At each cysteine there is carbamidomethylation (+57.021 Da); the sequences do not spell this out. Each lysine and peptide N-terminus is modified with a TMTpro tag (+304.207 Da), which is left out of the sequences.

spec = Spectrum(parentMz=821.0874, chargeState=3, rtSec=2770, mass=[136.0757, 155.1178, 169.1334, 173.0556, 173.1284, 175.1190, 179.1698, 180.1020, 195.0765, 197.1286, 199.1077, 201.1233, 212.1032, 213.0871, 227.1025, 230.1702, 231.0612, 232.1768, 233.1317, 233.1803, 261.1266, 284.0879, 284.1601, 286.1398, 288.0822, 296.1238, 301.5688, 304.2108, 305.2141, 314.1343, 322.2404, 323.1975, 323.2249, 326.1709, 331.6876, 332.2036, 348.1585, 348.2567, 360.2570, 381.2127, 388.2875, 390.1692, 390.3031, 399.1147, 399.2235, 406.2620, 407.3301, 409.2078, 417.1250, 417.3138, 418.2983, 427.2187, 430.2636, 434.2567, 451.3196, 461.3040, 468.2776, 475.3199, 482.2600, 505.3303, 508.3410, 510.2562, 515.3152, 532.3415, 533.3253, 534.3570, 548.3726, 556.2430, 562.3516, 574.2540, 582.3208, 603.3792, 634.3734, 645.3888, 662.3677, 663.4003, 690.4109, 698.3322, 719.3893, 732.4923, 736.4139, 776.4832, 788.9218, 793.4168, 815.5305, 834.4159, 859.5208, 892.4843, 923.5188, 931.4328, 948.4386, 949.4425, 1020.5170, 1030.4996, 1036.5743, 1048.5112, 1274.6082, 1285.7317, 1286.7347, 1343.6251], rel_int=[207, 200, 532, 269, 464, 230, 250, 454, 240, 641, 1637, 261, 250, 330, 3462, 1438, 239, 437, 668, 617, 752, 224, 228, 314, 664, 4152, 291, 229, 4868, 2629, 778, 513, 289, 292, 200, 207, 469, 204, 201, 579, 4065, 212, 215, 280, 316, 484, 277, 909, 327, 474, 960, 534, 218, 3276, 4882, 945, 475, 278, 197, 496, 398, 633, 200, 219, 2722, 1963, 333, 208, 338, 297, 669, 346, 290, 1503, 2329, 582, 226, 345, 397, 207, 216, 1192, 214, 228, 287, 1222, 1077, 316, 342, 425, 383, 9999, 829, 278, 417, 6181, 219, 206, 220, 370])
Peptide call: EVEGDDVPESIM(+15.99)LEM(+15.99)K
Assignment confidence: good
Precursor error: +5.8 ppm
Intensity explained: 60%
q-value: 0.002
Taxon: Rattus norvegicus
Precursor neutral mass: 2460.240 Da
Order not shown by the fragments: P8-E9, S10-M15
Ions assigned: 451.3196 y1 | 434.2567 b1 | 533.3253 b2 | 662.3677 b3 | 719.3893 b4 | 834.4159 b5 | 949.4425 b6 | 1048.5112 b7 | 1274.6082 b9 | 534.3570 y2-64 | 663.4003 y3-64 | 776.4832 y4-64 | 923.5188 y5-64 | 515.3152 b2-18 | 931.4328 b6-18 | 1030.4996 b7-18 | 1343.6251 b10-18 | 406.2620 a1 | 505.3303 a2 | 634.3734 a3 | 1020.5170 a7 | 286.1398 internal VEG | 288.0822 internal GDD | 296.1238 internal PES-18 | 314.1343 internal PES | 326.1709 internal VPE | 348.1585 internal SIM(+15.99) | 390.1692 internal M(+15.99)LE | 417.1250 internal EGDD | 427.2187 internal PESI | 574.2540 internal PESIM(+15.99) | 305.2141 cleaved tag

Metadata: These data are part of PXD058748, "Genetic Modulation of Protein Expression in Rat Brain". Species of origin: Rattus norvegicus. Recorded for this sample: material: whole brain. Cleaved with trypsin. Instrument: Orbitrap Fusion; fragmentation: HCD.